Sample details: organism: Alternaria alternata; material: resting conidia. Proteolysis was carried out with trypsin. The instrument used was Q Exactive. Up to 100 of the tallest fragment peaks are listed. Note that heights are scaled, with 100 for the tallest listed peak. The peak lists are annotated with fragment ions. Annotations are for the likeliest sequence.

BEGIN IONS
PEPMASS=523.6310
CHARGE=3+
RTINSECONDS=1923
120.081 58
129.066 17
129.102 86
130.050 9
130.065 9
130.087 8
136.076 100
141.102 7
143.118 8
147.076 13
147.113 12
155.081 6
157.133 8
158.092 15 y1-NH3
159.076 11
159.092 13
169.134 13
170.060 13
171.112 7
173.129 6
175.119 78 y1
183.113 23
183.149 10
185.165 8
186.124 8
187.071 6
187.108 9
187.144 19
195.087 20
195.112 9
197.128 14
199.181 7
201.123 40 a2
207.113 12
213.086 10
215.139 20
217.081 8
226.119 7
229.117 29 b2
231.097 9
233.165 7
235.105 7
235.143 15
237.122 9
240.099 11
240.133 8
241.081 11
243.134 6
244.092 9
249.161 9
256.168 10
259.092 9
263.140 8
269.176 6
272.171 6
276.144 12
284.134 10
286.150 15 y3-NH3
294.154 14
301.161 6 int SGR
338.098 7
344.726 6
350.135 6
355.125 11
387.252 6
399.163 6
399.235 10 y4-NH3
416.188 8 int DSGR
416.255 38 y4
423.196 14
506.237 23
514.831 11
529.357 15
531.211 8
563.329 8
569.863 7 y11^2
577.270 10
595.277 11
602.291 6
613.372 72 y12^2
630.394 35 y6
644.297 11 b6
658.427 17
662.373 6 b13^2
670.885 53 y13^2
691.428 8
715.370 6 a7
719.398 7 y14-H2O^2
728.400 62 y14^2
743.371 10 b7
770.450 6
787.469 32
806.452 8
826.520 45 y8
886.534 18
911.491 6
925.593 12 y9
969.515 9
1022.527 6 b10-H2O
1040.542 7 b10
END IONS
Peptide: IDDSGRVPVTIIGAR
Est. probability: 99%
Lower-ranked matches: none
PTMs: none; Molecular formula: C67H117N21O22; Backbone bonds with an ion: 11 of 14; From protein: glutamate--tRNA ligase (AA0117_g2726, A0A177DS52); Protein positions: 444-458; Neutral mass: 1567.871 Da